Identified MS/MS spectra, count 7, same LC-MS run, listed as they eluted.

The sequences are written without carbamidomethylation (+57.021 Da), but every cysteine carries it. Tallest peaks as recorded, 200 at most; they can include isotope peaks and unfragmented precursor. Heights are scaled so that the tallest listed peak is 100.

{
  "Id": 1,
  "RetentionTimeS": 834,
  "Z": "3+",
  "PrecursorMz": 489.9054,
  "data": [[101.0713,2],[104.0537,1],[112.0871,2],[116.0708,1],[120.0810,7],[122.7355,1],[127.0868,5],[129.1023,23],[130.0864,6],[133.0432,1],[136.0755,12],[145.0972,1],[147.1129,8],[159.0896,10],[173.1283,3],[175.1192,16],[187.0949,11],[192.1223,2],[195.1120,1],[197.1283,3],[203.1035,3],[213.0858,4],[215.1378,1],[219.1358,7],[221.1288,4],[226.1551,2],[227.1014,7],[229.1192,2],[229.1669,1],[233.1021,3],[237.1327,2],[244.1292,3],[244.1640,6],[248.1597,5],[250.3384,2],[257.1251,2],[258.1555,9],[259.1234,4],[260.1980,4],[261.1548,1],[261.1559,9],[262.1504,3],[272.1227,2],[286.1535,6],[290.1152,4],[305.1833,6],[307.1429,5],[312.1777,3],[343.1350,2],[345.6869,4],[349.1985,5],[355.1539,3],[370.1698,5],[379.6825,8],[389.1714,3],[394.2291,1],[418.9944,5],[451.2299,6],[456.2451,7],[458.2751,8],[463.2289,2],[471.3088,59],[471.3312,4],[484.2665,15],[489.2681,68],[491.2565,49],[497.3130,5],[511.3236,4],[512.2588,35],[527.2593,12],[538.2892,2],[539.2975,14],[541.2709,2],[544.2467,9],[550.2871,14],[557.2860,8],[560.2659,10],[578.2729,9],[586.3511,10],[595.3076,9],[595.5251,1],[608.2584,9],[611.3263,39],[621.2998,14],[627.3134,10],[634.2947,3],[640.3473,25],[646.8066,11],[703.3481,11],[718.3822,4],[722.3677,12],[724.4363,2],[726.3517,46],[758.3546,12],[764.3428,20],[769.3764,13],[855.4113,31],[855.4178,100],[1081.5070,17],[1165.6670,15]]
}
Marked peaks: 147.11 [y1] | 248.16 [y2] | 621.30 [y5] | 758.35 [y6] | 379.68 [y6++] | 855.41 [y7] | 1081.51 [y9] | 286.15 [b2] | 129.10 [y1-H2O] | 130.09 [y1-NH3] | 116.07 [y2-NH3++] | 133.04 [immonium C(cam)] | 159.09 [immonium W]
Peptide call: VWTPEPHCNVTK, fairly confident
Calculated mass: 1466.6976 Da; Cleavages seen: 7 of 11; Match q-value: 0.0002

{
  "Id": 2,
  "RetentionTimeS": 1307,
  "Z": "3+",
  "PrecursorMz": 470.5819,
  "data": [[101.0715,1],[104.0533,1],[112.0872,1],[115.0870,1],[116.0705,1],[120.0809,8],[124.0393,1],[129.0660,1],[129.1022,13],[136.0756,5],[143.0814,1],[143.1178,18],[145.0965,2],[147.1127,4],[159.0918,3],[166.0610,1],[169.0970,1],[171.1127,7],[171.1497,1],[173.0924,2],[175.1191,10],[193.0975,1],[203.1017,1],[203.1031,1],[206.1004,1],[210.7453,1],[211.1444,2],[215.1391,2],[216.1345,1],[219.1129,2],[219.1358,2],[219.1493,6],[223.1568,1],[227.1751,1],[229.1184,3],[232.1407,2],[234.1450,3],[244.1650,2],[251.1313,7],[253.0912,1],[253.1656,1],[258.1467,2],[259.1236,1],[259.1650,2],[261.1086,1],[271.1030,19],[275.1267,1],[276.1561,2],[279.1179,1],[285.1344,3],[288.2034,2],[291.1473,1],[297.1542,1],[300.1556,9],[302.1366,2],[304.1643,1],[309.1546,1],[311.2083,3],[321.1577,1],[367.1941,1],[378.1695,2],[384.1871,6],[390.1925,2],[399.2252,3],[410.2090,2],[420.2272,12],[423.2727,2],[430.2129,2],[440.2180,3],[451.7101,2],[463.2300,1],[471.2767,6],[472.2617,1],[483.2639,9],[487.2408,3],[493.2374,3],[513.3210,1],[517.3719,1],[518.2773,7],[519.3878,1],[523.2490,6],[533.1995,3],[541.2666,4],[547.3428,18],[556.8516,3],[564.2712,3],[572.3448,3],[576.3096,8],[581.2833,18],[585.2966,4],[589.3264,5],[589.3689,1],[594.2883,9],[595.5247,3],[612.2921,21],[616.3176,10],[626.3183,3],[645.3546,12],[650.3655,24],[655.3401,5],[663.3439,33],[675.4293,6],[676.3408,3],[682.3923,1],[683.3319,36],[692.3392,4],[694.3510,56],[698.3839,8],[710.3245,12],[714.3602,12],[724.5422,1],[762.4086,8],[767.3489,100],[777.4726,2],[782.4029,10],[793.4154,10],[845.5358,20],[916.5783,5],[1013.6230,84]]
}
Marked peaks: 147.11 [y1] | 234.15 [y2] | 420.23 [y3] | 576.31 [y5] | 663.34 [y6] | 762.41 [y7] | 518.28 [y10++] | 173.09 [b2] | 129.10 [y1-H2O] | 216.13 [y2-H2O] | 145.10 [a2] | 159.09 [immonium W]
Peptide call: TATTTTAVSGVWSK, fairly confident
Calculated mass: 1408.7198 Da; Cleavages seen: 8 of 13; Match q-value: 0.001

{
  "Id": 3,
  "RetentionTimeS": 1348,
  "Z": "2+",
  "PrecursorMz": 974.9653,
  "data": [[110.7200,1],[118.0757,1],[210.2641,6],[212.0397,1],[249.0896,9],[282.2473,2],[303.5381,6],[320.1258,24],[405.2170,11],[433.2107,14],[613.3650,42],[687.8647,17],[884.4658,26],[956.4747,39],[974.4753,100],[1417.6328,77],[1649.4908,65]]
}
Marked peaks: 613.37 [y5] | 1417.63 [y13] | 249.09 [b2] | 320.13 [b3] | 433.21 [b4] | 405.22 [a4]
Peptide call: TM(+15.99)ALVSEAGDDETPLQQK, fairly confident
Calculated mass: 1947.9095 Da; Cleavages seen: 5 of 17; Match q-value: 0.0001

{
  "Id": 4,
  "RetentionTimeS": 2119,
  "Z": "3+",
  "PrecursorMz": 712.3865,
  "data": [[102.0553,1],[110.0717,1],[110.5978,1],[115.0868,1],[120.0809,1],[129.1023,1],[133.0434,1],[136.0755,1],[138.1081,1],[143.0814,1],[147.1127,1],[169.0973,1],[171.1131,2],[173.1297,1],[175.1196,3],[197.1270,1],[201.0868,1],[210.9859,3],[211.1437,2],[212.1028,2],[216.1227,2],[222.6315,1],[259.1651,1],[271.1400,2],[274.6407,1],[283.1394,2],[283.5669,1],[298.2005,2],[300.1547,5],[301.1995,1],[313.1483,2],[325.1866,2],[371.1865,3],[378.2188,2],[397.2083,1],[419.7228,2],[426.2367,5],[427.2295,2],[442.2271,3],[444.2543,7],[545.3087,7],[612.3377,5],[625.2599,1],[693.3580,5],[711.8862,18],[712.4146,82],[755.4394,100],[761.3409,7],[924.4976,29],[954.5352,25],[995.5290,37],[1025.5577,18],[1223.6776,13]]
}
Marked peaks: 175.12 [y1] | 444.25 [y4] | 222.63 [y4++] | 545.31 [y5] | 755.44 [y7] | 378.22 [y7++] | 954.54 [y9] | 1025.56 [y10] | 171.11 [b2] | 300.15 [b3] | 612.34 [b7] | 426.24 [y4-H2O] | 427.23 [y4-NH3] | 115.09 [int AA-CO] | 143.08 [int AA] | 169.10 [int PA] | 201.09 [int AE] | 211.14 [int PL] | 271.14 [int AAQ] | 102.06 [immonium E]
Peptide call: VAEVAAAGGSSPLAAQPLTPATR, fairly confident
Calculated mass: 2134.1382 Da; Cleavages seen: 9 of 22; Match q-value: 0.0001

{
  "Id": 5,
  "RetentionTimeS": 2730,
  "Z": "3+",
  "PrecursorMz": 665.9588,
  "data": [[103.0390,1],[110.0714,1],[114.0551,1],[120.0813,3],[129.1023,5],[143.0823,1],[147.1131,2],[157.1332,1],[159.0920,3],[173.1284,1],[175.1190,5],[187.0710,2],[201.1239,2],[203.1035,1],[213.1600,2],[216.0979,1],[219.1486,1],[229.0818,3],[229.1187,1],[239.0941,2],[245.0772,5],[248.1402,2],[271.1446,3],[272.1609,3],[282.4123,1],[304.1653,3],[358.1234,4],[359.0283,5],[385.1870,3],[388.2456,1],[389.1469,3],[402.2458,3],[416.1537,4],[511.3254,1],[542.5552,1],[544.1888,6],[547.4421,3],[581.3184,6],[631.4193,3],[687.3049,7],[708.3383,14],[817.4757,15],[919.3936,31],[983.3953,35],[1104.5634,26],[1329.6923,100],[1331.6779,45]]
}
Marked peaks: 147.11 [y1] | 708.34 [y7] | 983.40 [y9] | 114.06 [b1] | 229.08 [b2] | 358.12 [b3] | 544.19 [b5] | 129.10 [y1-H2O] | 919.39 [y9-CH4SO]
Peptide call: (+42.01)-ADEGEVSALVCDNGSGM(+15.99)VK, fairly confident
Calculated mass: 1994.8561 Da; Cleavages seen: 7 of 18; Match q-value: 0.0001

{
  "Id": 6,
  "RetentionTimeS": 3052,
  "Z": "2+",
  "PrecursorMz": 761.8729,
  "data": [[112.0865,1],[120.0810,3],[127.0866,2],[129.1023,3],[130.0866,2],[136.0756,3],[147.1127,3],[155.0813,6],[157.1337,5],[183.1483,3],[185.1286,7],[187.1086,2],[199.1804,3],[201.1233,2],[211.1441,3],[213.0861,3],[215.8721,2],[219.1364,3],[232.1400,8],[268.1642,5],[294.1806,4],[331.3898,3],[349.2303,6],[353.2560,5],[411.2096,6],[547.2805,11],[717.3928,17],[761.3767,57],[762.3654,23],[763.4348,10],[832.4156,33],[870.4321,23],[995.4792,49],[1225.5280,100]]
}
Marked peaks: 232.14 [y2] | 547.28 [y5] | 717.39 [y7] | 832.42 [y8] | 995.48 [y9] | 1225.53 [y11] | 185.13 [b2] | 157.13 [a2] | 201.12 [int VT] | 112.09 [immonium R-NH3] | 136.08 [immonium Y]
Peptide call: ALLDDYDAVVTDGR, confident
Calculated mass: 1521.7311 Da; Cleavages seen: 7 of 13; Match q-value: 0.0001

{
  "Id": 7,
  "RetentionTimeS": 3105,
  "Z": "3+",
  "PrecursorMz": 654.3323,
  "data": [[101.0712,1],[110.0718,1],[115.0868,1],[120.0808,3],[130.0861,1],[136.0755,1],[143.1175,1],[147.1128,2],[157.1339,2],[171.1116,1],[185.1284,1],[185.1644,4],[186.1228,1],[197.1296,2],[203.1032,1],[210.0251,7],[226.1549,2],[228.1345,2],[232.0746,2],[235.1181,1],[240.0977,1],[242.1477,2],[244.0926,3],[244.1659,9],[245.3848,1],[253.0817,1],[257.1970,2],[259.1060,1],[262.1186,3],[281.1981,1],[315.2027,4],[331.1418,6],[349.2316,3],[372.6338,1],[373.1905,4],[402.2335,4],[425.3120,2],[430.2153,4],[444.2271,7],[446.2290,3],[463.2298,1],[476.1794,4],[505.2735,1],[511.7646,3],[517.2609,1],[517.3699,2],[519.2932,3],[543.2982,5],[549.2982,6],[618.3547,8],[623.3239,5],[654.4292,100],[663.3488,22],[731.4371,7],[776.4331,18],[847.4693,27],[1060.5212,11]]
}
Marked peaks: 147.11 [y1] | 244.17 [y2] | 315.20 [y3] | 402.23 [y4] | 549.30 [y5] | 663.35 [y6] | 776.43 [y7] | 847.47 [y8] | 373.19 [b3] | 444.23 [b4] | 543.30 [b5] | 130.09 [y1-NH3] | 226.15 [y2-H2O] | 185.16 [a2] | 143.12 [int AV-CO] | 157.13 [int AL-CO] | 171.11 [int AV] | 185.13 [int AL] | 228.13 [int LN] | 232.07 [int CA] | 244.09 [int DQ] | 262.12 [int NF] | 331.14 [int VCA] | 430.22 [int VCAV] | 101.07 [immonium Q] | 120.08 [immonium F]
Peptide call: IVCAVGAAEDQALNFSAPK, confident
Calculated mass: 1959.9724 Da; Cleavages seen: 11 of 18; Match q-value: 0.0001

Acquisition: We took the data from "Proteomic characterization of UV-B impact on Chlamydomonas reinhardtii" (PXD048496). Taxonomy: Chlamydomonas reinhardtii. Recorded for this sample: material: cells, membrane-enriched pellet; treatment: control (UV-B blocked); time: 16 h; medium: High Salt Medium. The sample was digested using trypsin. MS instrument: Q Exactive HF.